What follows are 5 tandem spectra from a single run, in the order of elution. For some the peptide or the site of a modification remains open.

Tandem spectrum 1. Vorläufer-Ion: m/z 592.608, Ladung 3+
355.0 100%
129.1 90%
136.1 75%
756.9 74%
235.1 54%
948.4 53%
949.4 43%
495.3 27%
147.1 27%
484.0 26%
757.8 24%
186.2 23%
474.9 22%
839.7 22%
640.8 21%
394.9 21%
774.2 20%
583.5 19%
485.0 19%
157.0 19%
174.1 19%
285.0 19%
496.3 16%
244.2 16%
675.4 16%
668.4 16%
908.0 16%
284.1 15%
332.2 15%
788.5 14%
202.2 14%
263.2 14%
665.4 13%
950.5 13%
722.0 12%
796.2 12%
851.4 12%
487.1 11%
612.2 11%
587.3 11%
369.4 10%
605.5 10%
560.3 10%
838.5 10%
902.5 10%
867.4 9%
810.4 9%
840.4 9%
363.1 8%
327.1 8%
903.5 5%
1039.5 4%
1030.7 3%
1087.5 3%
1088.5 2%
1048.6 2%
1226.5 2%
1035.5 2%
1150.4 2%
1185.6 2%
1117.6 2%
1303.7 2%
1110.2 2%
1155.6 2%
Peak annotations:
129.1 y1-18
136.1 immonium Y
147.1 y1
235.1 a2
263.2 b2
363.1 y3
394.9 y8(2+)
495.3 b4
560.3 y6-18
612.2 y13(2+)
640.8 y14(2+)
675.4 y7
756.9 y16(2+)
788.5 y8
902.5 y10
903.5 y10 iso1
1039.5 y11
Putative IDs:
  YVCEGPSHGGLPGASSEK at M+1: 90%
Protein's organism: Homo sapiens
Observed mass: 1774.802 Da (M+1 peak)

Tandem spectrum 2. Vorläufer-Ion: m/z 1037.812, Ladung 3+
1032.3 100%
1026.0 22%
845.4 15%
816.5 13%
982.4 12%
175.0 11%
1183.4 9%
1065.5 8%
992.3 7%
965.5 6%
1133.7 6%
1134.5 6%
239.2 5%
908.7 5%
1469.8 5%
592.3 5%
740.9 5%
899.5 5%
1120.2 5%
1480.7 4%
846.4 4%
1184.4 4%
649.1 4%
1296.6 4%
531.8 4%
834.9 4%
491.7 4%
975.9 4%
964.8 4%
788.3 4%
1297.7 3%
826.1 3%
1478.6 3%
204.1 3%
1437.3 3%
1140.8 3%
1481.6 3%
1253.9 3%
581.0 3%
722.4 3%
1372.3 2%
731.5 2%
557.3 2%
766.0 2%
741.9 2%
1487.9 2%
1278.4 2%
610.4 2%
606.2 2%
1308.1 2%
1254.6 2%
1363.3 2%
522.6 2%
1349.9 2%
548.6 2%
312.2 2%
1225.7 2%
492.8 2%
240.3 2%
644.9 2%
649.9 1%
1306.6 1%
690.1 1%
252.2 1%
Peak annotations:
175.0 y1
239.2 b2
491.7 y10(2+)
531.8 b10(2+)
557.3 y5
592.3 y12(2+)
606.2 b5
740.9 b14(2+)
766.0 y15(2+)
788.3 y8
816.5 y16(2+)
834.9 b16(2+)
845.4 y9
846.4 y9 iso1
899.5 b17-18(2+)
975.9 y19(2+)
982.4 y10
1065.5 b20(2+)
1183.4 y12
1184.4 y12 iso1
1296.6 y13
1437.3 y28(2+)
1480.7 b14
1481.6 b14 iso1
1487.9 y29(2+)
Putative IDs:
  HTMHVGR[Methyl]GGDVFGDTSFLSNHGGSSGSTHR: 80%
Observed mass: 3110.414 Da

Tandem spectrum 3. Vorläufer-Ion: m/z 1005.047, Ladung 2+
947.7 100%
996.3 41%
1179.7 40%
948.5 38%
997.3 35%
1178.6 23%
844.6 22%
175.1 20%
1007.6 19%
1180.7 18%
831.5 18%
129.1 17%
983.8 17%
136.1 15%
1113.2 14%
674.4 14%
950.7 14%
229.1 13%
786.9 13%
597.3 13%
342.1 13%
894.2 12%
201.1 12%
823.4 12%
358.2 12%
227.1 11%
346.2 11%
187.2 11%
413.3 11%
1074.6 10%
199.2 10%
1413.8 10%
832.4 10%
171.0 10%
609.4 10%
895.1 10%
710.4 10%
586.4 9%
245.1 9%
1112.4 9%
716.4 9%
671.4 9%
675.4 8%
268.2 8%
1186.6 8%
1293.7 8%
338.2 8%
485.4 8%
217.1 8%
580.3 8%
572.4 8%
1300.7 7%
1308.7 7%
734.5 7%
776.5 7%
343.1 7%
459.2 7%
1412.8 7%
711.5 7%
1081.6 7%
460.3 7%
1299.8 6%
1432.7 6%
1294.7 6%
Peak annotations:
136.1 immonium Y
175.1 y1
201.1 a2
229.1 b2
338.2 y2
342.1 b3
413.3 b4
580.3 y5-17
597.3 y5
710.4 y6
716.4 b6
823.4 y7
831.5 b7
832.4 b7 iso1
947.7 y16(2+)
996.3 parent-18(2+)
1178.6 y10
1186.6 b10
1293.7 y11
1294.7 y11 iso1
1299.8 b11
1412.8 b12
1432.7 y12-17
Putative IDs:
  N[Deamidated]ILAFRDQNILLGTTYR: 99%
Modified residues: deamidation on N1
Bond coverage: 11 of 16
Protein's organism: Homo sapiens
Observed mass: 2008.079 Da

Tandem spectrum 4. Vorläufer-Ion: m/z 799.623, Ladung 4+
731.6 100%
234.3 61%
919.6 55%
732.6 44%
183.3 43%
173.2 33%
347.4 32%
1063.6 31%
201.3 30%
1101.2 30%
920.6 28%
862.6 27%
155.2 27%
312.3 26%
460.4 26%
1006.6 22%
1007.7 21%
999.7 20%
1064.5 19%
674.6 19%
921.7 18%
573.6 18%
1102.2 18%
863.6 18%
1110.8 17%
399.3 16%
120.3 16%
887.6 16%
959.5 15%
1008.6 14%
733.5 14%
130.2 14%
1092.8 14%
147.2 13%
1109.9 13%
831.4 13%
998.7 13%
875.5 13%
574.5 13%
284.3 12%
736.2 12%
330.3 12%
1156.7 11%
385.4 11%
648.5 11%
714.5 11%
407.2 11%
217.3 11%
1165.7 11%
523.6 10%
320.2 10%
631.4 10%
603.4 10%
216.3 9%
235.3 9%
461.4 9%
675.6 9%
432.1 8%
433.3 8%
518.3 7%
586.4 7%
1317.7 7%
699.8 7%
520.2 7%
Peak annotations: -
Putative IDs: no peptide assigned
Observed mass: 3194.463 Da

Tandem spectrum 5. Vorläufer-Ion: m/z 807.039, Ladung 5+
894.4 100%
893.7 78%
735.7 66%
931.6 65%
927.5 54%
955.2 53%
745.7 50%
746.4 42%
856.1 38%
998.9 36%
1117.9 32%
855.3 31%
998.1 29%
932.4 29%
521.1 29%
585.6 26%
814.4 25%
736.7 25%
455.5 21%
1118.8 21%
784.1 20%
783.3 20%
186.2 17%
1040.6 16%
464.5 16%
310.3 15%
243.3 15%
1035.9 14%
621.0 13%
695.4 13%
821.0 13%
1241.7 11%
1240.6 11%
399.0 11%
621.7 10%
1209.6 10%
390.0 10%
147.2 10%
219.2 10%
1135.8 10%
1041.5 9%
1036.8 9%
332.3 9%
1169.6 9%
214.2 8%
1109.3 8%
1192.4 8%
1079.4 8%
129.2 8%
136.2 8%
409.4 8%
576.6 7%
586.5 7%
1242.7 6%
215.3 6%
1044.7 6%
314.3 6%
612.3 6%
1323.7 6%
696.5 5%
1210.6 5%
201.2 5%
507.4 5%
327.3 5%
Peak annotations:
129.2 y1-18
136.2 immonium Y
147.2 y1
310.3 y2
409.4 y3
464.5 b10(2+)
507.4 y4-17
521.1 b11(2+)
585.6 b12(2+)
612.3 b7
621.0 b13(2+)
695.4 b8-18
696.5 b8-18 iso1
735.7 y12(2+)
745.7 y19(3+)
783.3 y20(3+)
814.4 b9
821.0 y21(3+)
855.3 y22(3+)
893.7 y23(3+)
927.5 b10
931.6 y24(3+)
955.2 y25(3+)
998.1 y26(3+)
1035.9 y27(3+)
1040.6 b11
1041.5 b11 iso1
1117.9 y19(2+)
1169.6 b12
1240.6 b13
1241.7 b35(3+)
1323.7 y11-18
Putative IDs:
  KD[-18.0106]GNASGTTLLEALDCILPPTRPTDKPLRLPLQDVYK: 10%
  KDGNAS[-18.0106]GTTLLEALDCILPPTRPTDKPLRLPLQDVYK: 10%
  KDGNASGT[-18.0106]TLLEALDCILPPTRPTDKPLRLPLQDVYK: 10%
Observed mass: 4030.159 Da

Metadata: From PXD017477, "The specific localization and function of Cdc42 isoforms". Organism: Homo sapiens. The study asks whether the two splice isoforms of CDC42, the ubiquitous (CDC42u) and the brain isoform (CDC42b), bind different partners. GFP-tagged constitutively active forms of each isoform, and a GFP-only control, were expressed in HEK cells and pulled down with GFP-Trap beads. Co-precipitated proteins were identified by LC-MS/MS with 4 replicates per condition. Recorded for this sample: strain: HEK; material: cell lysate; extract: GFP-Trap immunoprecipitation, on-bead trypsin/LysC digest; time: 2 days after transfection. Protease for the digest: trypsin. The instrument in this experiment was Orbitrap Fusion; ions were fragmented by HCD. The fragment scans are low resolution (about ±0.5 m/z).